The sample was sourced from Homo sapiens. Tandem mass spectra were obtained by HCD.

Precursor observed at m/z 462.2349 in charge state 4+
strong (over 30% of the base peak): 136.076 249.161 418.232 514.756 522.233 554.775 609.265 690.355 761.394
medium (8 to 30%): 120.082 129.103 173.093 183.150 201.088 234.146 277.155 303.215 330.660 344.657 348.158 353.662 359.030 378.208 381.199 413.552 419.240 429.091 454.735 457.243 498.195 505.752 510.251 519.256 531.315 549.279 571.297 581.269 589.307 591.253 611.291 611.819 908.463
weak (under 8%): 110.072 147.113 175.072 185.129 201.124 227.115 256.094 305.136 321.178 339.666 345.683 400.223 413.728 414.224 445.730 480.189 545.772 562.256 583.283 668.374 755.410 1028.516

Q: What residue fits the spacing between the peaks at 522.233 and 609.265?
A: The step is 87.032; serine (S) has residue mass 87.032 and matches it.

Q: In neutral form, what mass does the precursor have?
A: Result 1844.910 Da; calc: (m/z − 1.00728) × 4.

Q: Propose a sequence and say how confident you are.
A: SRYDSPINSASHIPSSK (firm)

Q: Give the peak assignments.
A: 147.113 y1, 234.146 y2, 321.178 y3, 418.232 y4, 531.315 y5, 668.374 y6, 755.410 y7, 378.208 y7²⁺, 413.728 y8²⁺, 457.243 y9²⁺, 522.233 b4, 609.265 b5, 305.136 b5²⁺, 353.662 b6²⁺, 129.103 y1-H2O, 400.223 y4-H2O, 505.752 y10-NH3²⁺, 227.115 b2-NH3, 591.253 b5-H2O, 344.657 b6-H2O²⁺, 581.269 b11-NH3²⁺, 175.072 int(SS), 110.072 H immonium, 136.076 Y immonium

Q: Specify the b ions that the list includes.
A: b4, b5 and b6.